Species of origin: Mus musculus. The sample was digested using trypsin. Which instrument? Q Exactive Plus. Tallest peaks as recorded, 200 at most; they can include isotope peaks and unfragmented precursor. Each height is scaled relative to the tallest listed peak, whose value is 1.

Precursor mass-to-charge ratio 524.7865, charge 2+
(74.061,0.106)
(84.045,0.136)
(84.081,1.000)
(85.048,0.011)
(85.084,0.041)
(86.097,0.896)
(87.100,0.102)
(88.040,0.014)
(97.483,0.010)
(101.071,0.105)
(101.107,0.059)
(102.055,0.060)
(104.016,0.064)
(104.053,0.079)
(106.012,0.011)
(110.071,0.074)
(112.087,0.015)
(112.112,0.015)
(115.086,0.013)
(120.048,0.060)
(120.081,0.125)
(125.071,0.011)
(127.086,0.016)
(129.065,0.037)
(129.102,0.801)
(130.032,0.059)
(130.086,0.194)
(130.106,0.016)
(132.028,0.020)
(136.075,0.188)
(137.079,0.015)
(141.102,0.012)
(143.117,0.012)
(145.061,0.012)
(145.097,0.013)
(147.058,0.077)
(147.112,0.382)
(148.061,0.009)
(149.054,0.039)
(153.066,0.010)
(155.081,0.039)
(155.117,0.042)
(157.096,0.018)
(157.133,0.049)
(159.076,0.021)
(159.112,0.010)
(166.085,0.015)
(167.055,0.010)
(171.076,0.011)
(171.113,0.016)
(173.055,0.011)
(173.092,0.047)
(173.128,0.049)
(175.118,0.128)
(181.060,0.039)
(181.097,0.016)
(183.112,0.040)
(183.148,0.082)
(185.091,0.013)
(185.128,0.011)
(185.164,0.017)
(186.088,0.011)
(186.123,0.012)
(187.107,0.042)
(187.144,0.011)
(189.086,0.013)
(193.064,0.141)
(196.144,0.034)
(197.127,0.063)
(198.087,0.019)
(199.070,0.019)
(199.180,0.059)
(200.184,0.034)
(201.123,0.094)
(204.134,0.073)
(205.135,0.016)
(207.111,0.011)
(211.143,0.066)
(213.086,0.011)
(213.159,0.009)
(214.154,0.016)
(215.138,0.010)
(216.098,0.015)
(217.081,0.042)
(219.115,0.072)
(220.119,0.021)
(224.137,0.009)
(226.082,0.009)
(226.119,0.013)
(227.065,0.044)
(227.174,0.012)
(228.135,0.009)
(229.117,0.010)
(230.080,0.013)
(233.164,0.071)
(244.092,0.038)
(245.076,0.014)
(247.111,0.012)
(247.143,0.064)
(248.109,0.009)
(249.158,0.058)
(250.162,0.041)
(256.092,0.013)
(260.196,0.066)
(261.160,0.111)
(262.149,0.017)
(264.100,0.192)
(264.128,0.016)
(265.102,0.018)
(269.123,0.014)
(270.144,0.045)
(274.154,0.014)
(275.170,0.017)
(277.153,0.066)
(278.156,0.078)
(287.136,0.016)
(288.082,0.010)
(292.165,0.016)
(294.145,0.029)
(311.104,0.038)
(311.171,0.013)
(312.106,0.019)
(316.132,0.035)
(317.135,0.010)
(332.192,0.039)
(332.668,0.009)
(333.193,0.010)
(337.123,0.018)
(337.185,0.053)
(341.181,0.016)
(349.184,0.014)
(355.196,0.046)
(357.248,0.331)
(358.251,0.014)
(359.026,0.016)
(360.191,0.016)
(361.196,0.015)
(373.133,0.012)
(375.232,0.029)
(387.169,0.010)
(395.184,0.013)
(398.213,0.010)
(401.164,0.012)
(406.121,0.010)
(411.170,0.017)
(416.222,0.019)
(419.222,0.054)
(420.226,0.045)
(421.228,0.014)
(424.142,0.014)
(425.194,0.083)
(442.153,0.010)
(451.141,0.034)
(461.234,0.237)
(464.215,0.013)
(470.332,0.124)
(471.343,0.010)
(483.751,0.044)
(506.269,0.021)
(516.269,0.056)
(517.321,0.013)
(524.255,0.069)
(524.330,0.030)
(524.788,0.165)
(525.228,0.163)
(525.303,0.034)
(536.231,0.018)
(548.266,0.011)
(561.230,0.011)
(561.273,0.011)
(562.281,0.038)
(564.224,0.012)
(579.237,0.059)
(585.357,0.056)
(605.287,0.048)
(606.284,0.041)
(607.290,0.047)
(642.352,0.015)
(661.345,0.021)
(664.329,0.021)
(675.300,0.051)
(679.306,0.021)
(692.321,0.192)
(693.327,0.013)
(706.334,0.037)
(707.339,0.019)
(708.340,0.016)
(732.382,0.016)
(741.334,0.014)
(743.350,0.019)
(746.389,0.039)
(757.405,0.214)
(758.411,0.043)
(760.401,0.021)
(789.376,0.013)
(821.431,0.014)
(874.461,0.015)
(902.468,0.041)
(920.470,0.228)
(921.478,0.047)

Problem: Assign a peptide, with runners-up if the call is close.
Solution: {"KYGDDLPIK": "99%"}

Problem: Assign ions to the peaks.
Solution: 84.081: imm. K-NH3 | 85.084: imm. K-NH3 isotope | 86.097: imm. L/I | 87.100: imm. L/I isotope | 88.040: imm. D | 101.107: a1 | 129.102: y1-H2O | 130.086: y1-NH3 | 130.106: y1-H2O isotope | 136.075: imm. Y | 137.079: imm. Y isotope | 147.112: y1 | 260.196: y2 | 274.154: b2-H2O | 288.082: internal GDD | 292.165: b2 | 349.184: b3 | 357.248: y3 | 358.251: y3 isotope | 401.164: internal GDDL | 464.215: b4 | 470.332: y4 | 516.269: precursor-NH3++ | 524.788: precursor++ | 561.230: b5-H2O | 579.237: b5 | 585.357: y5 | 664.329: a6 | 675.300: b6-NH3 | 692.321: b6 | 693.327: b6 isotope | 757.405: y7 | 758.411: y7 isotope | 789.376: b7 | 920.470: y8 | 921.478: y8 isotope

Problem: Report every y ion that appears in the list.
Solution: y1, y2, y3, y4, y5, y7 and y8.

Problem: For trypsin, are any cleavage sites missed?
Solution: Cleavage did not occur after K1; the total is 1.

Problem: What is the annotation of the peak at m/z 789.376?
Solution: You are looking at b7 at m/z 789.376, which corresponds to the first 7 residues (KYGDDLP), charge 1+.